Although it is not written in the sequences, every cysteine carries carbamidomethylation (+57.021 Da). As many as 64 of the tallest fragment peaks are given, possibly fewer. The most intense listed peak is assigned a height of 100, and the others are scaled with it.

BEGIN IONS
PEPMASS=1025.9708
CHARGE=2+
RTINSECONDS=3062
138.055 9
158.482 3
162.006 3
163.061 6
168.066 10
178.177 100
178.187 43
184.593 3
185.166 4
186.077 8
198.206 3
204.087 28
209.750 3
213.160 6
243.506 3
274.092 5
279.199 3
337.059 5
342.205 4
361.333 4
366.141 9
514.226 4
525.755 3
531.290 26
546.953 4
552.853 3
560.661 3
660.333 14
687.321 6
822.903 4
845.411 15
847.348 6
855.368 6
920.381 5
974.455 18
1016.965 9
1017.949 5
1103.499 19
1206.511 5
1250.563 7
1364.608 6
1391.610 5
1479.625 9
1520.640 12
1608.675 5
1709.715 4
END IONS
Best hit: VLETEN[Deamidated]NFEEGQEPSATR [secure, 99%]
Calculated mass: 2049.9127 Da; Precursor error: +7.0 ppm; Matched intensity: 39%
Interpreted peaks: y5 = 531.290 | y6 = 660.333 | y8 = 845.411 | y9 = 974.455 | y10 = 1103.499 | y11 = 1250.563 | y12 = 1364.608 | y13 = 1479.625 | y14 = 1608.675 | y15 = 1709.715 | y15++ = 855.368 | b2 = 213.160 | b3 = 342.205 | b6 = 687.321 | b10 = 1206.511 | b12 = 1391.610 | b13 = 1520.640 | a2 = 185.166 | p-H2O++ = 1016.965

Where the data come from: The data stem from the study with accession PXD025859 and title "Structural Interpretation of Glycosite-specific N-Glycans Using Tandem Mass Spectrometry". Proteins reduced (DTT), alkylated (iodoacetamide), trypsin digested twice, desalted on C18/HLB; intact glycopeptides enriched by Oasis MAX and/or ZIC-HILIC in different orders; some treated with exoglycosidases; LC-MS/MS on Orbitrap Fusion Lumos with stepped collision energy. Conditions of this sample: organism: Mus musculus; material: brain; treatment: fucosidase. The proteins were cleaved with trypsin. Instrument used: Orbitrap Fusion Lumos. Fragmentation used: HCD.